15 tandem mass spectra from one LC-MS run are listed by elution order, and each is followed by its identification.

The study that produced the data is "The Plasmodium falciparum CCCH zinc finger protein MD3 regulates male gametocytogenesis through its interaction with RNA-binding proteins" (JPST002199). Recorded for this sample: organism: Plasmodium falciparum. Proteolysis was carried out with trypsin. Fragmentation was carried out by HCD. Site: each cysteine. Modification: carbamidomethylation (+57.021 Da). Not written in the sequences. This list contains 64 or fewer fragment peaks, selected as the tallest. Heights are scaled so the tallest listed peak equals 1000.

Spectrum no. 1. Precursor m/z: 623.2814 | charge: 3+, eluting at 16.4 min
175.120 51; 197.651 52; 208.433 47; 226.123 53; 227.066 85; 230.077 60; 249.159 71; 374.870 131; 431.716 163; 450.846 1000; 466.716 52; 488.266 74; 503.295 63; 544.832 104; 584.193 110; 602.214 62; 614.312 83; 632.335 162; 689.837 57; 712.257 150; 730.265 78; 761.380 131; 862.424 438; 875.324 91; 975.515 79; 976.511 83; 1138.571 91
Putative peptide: QDDNQEYITEENNKK, probability 90%
Peak labels: {"862.424": "y7", "431.716": "y7++", "632.335": "y5", "712.257": "b6-H2O", "761.380": "y6", "584.193": "b5-NH3", "875.324": "b7-H2O", "1138.571": "y9", "227.066": "b2-NH3", "976.511": "y8 isotope", "975.515": "y8", "730.265": "b6", "488.266": "y8++", "503.295": "y4", "230.077": "internal DN", "689.837": "y11-NH3++"}

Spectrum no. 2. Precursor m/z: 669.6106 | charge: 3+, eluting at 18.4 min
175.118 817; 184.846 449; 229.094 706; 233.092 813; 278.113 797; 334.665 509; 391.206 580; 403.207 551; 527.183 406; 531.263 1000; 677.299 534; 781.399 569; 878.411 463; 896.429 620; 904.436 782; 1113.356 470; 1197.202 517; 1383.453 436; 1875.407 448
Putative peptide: YNNNMDNNMDIHQNNR, probability 90%
Peak labels: {"531.263": "y4", "175.118": "y1", "278.113": "b2", "229.094": "internal NN", "896.429": "y7", "391.206": "y6++", "781.399": "y6", "403.207": "y3", "334.665": "y5++", "878.411": "y7-H2O"}

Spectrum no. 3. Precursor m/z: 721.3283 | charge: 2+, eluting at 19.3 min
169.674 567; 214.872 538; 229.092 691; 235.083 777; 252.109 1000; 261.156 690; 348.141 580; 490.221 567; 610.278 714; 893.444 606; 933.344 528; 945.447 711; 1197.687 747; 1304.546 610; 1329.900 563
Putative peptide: HNNMLNEVDNNK, probability 90%
Peak labels: {"252.109": "b2", "235.083": "b2-NH3", "610.278": "b5", "945.447": "y8", "229.092": "internal NN", "261.156": "y2", "348.141": "b3-H2O", "490.221": "y4"}

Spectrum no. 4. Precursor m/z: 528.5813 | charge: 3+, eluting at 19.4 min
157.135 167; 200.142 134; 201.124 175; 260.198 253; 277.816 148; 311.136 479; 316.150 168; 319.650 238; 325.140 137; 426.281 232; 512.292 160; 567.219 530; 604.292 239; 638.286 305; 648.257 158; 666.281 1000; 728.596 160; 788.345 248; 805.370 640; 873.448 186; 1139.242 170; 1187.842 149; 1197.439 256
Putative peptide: GEHENVINSNDDLK, probability 90%
Peak labels: {"666.281": "b6", "805.370": "y7", "567.219": "b5", "260.198": "y2", "788.345": "y7-NH3", "604.292": "y5"}

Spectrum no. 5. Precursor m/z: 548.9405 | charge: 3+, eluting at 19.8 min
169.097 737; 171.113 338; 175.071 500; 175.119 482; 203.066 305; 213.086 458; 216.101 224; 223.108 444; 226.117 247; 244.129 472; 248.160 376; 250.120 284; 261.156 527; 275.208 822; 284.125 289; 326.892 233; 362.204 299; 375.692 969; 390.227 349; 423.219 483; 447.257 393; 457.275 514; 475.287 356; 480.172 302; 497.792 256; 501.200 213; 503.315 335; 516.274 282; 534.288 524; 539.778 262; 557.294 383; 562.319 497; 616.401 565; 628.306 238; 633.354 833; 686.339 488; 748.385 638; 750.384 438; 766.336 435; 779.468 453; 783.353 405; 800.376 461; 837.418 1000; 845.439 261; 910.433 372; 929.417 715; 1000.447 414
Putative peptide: KGIEEENPDASLNTK, probability 99%
Peak labels: {"633.354": "y6", "169.097": "b2-NH3", "748.385": "y7", "457.275": "y4-H2O", "562.319": "y5", "686.339": "b6", "423.219": "y8++", "800.376": "b7", "783.353": "b7-NH3", "557.294": "b5", "248.160": "y2", "475.287": "y4", "362.204": "y3", "284.125": "internal PDA", "845.439": "y8"}

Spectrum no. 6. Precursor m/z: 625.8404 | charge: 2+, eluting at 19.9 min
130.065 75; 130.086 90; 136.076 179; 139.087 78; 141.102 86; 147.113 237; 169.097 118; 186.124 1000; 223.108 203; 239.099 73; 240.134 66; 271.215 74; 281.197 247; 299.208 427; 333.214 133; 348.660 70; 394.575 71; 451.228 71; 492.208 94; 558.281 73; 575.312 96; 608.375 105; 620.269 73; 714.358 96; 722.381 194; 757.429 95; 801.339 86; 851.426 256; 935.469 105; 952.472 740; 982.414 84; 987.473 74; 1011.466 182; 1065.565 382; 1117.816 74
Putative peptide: GKITEFNQSVK, probability 99%
Peak labels: {"186.124": "b2", "952.472": "y8", "299.208": "b3", "1065.565": "y9", "851.426": "y7", "281.197": "b3-H2O", "147.113": "y1", "722.381": "y6", "333.214": "y3", "169.097": "b2-NH3", "575.312": "y5", "492.208": "internal TEFN", "130.086": "y1-NH3", "271.215": "a3", "451.228": "b8-NH3++"}

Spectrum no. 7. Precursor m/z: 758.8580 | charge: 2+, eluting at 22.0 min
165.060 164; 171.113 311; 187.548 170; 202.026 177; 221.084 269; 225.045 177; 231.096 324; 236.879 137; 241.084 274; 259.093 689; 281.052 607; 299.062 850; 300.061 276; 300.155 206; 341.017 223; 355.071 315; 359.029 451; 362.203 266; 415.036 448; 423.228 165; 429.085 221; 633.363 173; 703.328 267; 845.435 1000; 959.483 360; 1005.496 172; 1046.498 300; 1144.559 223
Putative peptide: GIEEENPDASLNTK, probability 90%
Peak labels: {"845.435": "y8", "959.483": "y9", "171.113": "b2", "362.203": "y3", "300.155": "b3"}

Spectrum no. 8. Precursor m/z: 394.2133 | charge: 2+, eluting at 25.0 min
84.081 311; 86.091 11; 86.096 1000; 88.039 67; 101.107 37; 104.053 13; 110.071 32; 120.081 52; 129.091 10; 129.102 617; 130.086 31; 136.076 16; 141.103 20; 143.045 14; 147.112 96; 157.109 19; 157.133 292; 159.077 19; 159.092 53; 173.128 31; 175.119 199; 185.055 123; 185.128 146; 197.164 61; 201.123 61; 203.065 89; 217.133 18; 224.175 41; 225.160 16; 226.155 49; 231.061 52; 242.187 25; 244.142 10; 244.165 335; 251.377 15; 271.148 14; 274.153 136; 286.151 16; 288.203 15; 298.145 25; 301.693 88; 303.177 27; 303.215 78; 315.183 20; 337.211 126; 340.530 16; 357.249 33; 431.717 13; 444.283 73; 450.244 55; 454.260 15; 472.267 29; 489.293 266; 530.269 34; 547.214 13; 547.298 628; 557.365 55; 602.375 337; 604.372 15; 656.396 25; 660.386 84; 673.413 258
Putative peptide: DDLSLPK, probability 95%
Peak labels: {"86.096": "imm(L/I)", "129.102": "y1-H2O", "244.165": "y2", "84.081": "imm(K-NH3)", "147.112": "y1", "203.065": "a2", "444.283": "y4", "88.039": "a1", "557.365": "y5", "231.061": "b2", "226.155": "y2-H2O", "101.107": "imm(K)", "357.249": "y3", "130.086": "y1-NH3"}

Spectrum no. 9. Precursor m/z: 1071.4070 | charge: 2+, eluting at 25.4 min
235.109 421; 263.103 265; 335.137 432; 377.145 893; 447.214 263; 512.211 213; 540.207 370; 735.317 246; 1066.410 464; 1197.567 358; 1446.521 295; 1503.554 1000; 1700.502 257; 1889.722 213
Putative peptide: DFNYVGGCYGCNQCNGEK, probability 90%
Peak labels: {"1503.554": "y13", "377.145": "b3", "1066.410": "y9", "235.109": "a2", "540.207": "b4", "1446.521": "y12", "263.103": "b2", "447.214": "y4", "735.317": "y6", "512.211": "a4"}

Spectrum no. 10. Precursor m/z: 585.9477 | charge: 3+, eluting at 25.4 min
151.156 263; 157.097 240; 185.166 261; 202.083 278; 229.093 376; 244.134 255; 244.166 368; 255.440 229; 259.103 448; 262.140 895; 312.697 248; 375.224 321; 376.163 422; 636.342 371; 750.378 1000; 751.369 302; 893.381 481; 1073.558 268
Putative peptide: SGNYDKNNINNFIDK, probability 90%
Peak labels: {"750.378": "y6", "262.140": "y2", "893.381": "b8", "259.103": "b3", "376.163": "internal NNF", "229.093": "internal NN", "636.342": "y5", "375.224": "y3", "244.134": "y2-H2O"}

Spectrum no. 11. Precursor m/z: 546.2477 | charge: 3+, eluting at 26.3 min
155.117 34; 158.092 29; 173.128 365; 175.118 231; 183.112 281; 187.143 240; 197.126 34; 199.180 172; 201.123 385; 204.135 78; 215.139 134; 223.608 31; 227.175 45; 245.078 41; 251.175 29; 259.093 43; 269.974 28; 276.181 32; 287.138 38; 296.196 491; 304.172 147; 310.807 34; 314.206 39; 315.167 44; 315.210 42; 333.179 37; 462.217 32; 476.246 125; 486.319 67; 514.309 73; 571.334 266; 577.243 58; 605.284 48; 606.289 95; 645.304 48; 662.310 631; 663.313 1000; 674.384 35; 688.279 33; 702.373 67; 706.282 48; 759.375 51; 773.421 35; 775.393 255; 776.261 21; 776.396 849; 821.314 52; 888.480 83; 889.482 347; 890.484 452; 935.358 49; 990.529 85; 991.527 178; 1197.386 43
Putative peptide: RFPLGMNDEDEEGK, probability 90%
Peak labels: {"571.334": "b5", "304.172": "b2", "204.135": "y2", "514.309": "b4", "486.319": "a4", "702.373": "b6", "577.243": "y5", "821.314": "y7", "935.358": "y8", "706.282": "y6", "315.167": "y3-H2O", "333.179": "y3", "688.279": "y6-H2O", "276.181": "a2", "462.217": "y4"}

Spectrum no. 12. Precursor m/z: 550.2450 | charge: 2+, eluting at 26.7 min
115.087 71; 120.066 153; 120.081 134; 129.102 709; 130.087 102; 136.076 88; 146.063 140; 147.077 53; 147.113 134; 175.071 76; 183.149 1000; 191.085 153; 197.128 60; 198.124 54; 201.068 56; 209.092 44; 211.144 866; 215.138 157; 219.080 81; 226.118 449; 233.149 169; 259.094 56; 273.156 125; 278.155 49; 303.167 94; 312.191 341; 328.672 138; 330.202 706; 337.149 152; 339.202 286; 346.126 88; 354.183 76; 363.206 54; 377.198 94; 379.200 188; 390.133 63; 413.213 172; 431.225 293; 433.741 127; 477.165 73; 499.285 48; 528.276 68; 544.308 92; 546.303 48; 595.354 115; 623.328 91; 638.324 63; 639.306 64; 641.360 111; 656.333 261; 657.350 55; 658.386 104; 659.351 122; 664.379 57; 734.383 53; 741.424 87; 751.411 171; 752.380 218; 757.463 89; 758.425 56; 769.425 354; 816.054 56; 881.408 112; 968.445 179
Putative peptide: MSEEMITMK, probability 90%
Peak labels: {"129.102": "y1-H2O", "752.380": "y6", "379.200": "y3", "968.445": "y8", "191.085": "a2", "147.113": "y1", "881.408": "y7", "130.087": "y1-NH3", "303.167": "y5-H2O++", "623.328": "y5", "219.080": "b2", "477.165": "b4", "201.068": "b2-H2O", "278.155": "y2"}

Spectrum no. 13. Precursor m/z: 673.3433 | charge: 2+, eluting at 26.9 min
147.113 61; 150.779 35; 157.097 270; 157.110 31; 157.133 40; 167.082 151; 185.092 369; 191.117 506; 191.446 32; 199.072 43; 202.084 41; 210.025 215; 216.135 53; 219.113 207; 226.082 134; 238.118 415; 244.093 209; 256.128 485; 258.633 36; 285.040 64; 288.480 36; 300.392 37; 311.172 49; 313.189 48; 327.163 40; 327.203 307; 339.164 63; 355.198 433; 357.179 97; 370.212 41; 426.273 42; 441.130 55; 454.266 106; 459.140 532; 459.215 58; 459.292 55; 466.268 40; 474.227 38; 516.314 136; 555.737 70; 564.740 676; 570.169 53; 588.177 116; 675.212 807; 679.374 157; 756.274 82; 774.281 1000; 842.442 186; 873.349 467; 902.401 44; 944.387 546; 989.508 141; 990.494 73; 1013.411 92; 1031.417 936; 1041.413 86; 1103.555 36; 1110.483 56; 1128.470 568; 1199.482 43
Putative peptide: ENLFYYGPSKK, probability 90%
Peak labels: {"244.093": "b2", "842.442": "y7", "679.374": "y6", "989.508": "y8", "516.314": "y5", "226.082": "b2-H2O", "357.179": "b3", "339.164": "b3-H2O", "147.113": "y1", "459.292": "y4"}

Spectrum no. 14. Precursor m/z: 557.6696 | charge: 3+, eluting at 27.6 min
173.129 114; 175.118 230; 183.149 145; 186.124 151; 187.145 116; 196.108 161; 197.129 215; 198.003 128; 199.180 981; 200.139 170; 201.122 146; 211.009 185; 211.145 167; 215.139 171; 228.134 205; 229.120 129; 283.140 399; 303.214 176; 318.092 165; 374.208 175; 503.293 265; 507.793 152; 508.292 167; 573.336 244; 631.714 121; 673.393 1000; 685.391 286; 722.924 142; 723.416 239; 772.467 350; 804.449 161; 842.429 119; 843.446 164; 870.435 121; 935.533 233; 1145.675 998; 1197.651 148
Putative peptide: IINGKPLYVGLAEKR, probability 99%
Peak labels: {"673.393": "y6", "1145.675": "y10", "199.180": "a2", "772.467": "y7", "503.293": "y4", "573.336": "y10++", "935.533": "y8", "175.118": "y1", "228.134": "internal IN", "303.214": "y2", "374.208": "internal PLY", "200.139": "internal IN-CO", "211.145": "internal PL", "186.124": "internal GK", "183.149": "internal PL-CO", "722.924": "y13++"}

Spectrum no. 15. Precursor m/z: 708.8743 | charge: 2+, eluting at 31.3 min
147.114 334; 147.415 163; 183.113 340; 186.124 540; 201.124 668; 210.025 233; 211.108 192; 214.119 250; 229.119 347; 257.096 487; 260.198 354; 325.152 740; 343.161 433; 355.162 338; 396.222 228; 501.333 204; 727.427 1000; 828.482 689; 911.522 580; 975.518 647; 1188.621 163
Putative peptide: EVNVM(ox)TPEQILK, probability 99%
Peak labels: {"727.427": "y6", "325.152": "b3-H2O", "828.482": "y7", "201.124": "a2", "975.518": "y8", "911.522": "y8-CH4SO", "186.124": "internal VN-CO", "343.161": "b3", "260.198": "y2", "229.119": "b2", "355.162": "internal PEQ", "147.114": "y1", "214.119": "internal VN", "501.333": "y4", "211.108": "b2-H2O", "1188.621": "y10"}